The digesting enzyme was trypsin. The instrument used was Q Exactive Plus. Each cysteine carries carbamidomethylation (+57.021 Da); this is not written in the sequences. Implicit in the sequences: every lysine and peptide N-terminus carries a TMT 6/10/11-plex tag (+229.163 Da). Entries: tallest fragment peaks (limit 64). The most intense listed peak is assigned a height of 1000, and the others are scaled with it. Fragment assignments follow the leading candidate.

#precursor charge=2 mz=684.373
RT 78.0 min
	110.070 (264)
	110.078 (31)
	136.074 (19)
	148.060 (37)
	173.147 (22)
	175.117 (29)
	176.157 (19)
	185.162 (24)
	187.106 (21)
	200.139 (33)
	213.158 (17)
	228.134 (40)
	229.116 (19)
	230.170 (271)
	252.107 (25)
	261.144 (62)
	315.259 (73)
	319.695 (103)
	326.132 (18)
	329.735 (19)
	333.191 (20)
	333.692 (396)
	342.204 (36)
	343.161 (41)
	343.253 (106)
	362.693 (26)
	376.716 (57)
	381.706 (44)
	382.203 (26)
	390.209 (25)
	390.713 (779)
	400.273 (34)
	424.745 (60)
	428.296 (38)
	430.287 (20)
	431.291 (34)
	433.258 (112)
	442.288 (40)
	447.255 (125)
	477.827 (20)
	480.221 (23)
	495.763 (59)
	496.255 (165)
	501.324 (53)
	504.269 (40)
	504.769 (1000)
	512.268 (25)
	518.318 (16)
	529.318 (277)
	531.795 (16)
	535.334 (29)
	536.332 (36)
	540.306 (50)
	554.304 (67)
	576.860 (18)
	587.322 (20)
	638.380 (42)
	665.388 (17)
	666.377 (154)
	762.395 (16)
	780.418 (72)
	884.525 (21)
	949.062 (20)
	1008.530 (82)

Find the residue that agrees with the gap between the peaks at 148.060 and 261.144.
Observed difference: 113.084. Matching residue: leucine or isoleucine (L/I). Residue mass: 113.084.

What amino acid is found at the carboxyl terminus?
E (glutamate).

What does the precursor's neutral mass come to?
From (m/z − 1.00728) × 2 we get 1366.731 Da.

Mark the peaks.
148.060 → y1
261.144 → y2
343.253 → b1
400.273 → b2
529.318 → b3
666.377 → b4
780.418 → b5
390.713 → b5^2
447.255 → b6^2
1008.530 → b7
504.769 → b7^2
554.304 → b8^2
342.204 → y3-18
381.706 → b5-18^2
382.203 → b5-17^2
495.763 → b7-18^2
496.255 → b7-17^2
315.259 → a1
501.324 → a3
638.380 → a4
200.139 → int NI-28
213.158 → int VL
228.134 → int NI
229.116 → int ID
252.107 → int HN
343.161 → int NID
480.221 → int HNID
110.070 → imm(H)
230.170 → intact tag

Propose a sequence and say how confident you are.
{"LGEHNIDVLE": "99%"}

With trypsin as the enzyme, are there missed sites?
None were missed.

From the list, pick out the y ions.
y1 and y2.